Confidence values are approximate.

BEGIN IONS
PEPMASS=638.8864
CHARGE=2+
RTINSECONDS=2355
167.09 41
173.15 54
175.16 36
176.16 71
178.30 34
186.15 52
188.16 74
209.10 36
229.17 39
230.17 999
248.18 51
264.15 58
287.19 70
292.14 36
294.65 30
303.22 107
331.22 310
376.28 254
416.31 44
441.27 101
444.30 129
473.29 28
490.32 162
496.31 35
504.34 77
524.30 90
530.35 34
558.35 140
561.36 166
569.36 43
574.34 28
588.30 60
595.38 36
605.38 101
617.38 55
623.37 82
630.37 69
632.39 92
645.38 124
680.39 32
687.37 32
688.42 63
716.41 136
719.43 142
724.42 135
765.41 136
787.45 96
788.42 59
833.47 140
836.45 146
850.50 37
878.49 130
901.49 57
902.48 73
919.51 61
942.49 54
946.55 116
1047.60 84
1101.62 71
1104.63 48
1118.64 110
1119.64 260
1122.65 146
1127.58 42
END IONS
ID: [+229.1629]-TLNSAANK[+229.1629], 99%
Modifications: a TMT 6/10/11-plex tag on the N-terminus and a TMT 6/10/11-plex tag on K8
Molecular formula: C49[13C]8H99N13[15N]2O17
Precursor mass error: +2.3 ppm
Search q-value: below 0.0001
Protein: Protein RUFY3 (Rufy3, Q9D394)
Position in protein: 456-463
Taxon: Mus musculus
Order taken from the database: none
Assignments:
376.28  y1
490.32  y2
561.36  y3
632.39  y4
719.43  y5
833.47  y6
946.55  y7
331.22  b1
444.30  b2
558.35  b3
645.38  b4
716.41  b5
787.45  b6
901.49  b7
473.29  y2-NH3
303.22  a1
416.31  a2
530.35  a3
617.38  a4
688.42  a5
630.37  precursor-NH3^2+
230.17  tag ion

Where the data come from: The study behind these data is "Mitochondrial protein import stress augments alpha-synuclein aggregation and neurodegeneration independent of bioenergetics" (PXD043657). Sample species: Mus musculus. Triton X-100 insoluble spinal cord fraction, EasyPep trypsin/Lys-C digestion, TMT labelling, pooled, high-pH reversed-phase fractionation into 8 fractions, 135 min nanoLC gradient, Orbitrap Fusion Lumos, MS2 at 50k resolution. Recorded for this sample: material: spinal cord, Triton X-100 insoluble fraction; extract: 0.5% Triton X-100 insoluble fraction. enzyme=trypsin. Tandem mass spectra were obtained on Orbitrap Fusion Lumos.